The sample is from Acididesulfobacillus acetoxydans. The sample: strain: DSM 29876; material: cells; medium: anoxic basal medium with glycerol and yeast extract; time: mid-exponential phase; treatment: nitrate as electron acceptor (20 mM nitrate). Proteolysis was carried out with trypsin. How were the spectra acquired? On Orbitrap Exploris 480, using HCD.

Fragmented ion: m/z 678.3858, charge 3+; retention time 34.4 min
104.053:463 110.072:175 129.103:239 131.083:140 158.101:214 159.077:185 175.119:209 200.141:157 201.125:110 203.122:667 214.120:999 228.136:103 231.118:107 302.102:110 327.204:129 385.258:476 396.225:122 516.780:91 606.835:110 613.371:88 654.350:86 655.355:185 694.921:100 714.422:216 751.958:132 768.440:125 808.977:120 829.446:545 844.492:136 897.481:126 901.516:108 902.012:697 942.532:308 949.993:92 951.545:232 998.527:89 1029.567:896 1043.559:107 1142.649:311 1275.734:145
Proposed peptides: {"MVDADILFVKQVEEKIR": 0.90}
Formula: C91H153N23O27S
Share of listed intensity explained: 37%
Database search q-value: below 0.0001
Measured neutral mass: 2032.136 Da
Order not fixed by the main ion series: D5-I6, F8-K10, Q11-I16
What each peak is: 175.12 (y1) | 901.52 (y7) | 1275.73 (y10) | 694.92 (y11^2) | 808.98 (y13^2) | 844.49 (y14^2) | 902.01 (y15^2) | 951.55 (y16^2) | 231.12 (b2) | 200.14 (y3-NH3^2) | 942.53 (y16-H2O^2) | 203.12 (a2) | 302.10 (int. DAD) | 104.05 (imm(M))
Probably co-isolated: SALPNSEILIHQPLIGGHGLSGQATEIEIHTR [z=5] - 159.08 (b2) | 655.36 (y5) | 768.44 (y6) | 897.48 (y7) | 998.53 (y8)